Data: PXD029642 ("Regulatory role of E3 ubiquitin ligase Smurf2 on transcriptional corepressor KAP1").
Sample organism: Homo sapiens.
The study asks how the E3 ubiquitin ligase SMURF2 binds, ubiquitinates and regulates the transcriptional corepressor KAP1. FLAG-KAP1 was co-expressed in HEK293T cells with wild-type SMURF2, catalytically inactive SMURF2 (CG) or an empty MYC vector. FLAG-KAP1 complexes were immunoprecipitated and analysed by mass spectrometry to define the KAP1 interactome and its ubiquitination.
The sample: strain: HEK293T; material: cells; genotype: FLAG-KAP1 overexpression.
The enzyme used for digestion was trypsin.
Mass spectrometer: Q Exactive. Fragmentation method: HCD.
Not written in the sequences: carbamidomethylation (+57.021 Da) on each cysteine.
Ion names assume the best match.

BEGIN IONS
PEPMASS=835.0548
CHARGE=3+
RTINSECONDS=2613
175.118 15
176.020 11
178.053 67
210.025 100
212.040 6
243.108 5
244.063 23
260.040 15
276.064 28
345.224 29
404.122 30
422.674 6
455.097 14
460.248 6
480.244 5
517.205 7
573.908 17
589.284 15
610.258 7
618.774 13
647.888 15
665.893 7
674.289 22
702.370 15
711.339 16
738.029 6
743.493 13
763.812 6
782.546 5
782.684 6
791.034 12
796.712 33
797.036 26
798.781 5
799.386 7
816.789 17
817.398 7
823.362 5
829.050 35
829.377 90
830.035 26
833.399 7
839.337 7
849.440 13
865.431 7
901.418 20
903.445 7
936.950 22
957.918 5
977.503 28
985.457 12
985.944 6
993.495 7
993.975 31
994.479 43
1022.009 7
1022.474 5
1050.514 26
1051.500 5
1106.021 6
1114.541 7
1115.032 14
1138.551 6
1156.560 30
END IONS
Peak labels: none
Proposed sequence: unidentified
Observed mass: 2502.143 Da